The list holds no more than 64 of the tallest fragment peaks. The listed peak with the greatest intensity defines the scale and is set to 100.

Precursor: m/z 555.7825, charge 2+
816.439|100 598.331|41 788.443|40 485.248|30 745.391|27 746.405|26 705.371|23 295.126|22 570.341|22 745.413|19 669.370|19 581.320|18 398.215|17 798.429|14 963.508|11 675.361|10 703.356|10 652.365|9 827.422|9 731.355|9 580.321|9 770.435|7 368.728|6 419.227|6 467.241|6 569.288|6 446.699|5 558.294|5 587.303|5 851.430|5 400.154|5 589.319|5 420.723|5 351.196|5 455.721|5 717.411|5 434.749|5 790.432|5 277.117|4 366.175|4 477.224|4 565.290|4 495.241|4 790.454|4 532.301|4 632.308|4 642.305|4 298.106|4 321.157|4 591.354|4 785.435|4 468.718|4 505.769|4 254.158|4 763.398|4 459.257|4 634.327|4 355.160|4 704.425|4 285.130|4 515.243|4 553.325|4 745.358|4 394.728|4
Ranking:
1. LFHSLFAFE - 99%
Modified residues: none
Molecular formula: C56H75N11O13
Calculated monoisotopic mass: 1109.5546 Da
Peptide ends: one end was not made by the enzyme
Interpreted peaks: 295.126 y2, 398.215 b3, 485.248 b4, 598.331 b5, 745.413 b6, 816.439 b7, 963.508 b8, 277.117 y2-H2O, 467.241 b4-H2O, 580.321 b5-H2O, 798.429 b7-H2O, 570.341 a5, 788.443 a7, 419.227 internal SLFA

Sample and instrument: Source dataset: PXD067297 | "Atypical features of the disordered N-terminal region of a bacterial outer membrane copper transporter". The sample analysed here came from Caulobacter vibrioides NA1000. Proteins were digested with trypsin. Analysis was carried out on timsTOF Pro.